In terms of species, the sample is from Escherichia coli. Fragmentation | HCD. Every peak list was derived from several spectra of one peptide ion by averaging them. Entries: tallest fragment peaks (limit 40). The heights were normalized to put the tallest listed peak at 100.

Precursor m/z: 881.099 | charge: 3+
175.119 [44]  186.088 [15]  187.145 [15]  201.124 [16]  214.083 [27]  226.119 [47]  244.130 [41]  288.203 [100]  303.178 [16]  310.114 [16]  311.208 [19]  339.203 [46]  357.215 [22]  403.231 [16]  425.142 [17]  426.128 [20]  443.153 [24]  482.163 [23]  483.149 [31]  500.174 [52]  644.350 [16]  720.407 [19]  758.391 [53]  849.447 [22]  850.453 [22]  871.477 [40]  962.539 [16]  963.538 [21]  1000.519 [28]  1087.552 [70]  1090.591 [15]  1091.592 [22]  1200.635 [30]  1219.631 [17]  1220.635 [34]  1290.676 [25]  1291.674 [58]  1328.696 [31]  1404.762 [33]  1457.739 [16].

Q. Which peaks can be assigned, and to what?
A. 175.119 y1 | 303.178 y2 | 644.350 y5 | 758.391 y6 | 871.477 y7 | 1000.519 y8 | 1087.552 y9 | 1200.635 y10 | 1328.696 y12 | 1457.739 y13 | 214.083 b2 | 443.153 b4 | 500.174 b5 | 310.114 b3-H2O | 425.142 b4-H2O | 426.128 b4-NH3 | 482.163 b5-H2O | 483.149 b5-NH3 | 186.088 a2 | 201.124 int IS

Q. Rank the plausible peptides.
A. [+27.9949]-NANDGISLAQTAEGALSEINNNLQR, probability 0.99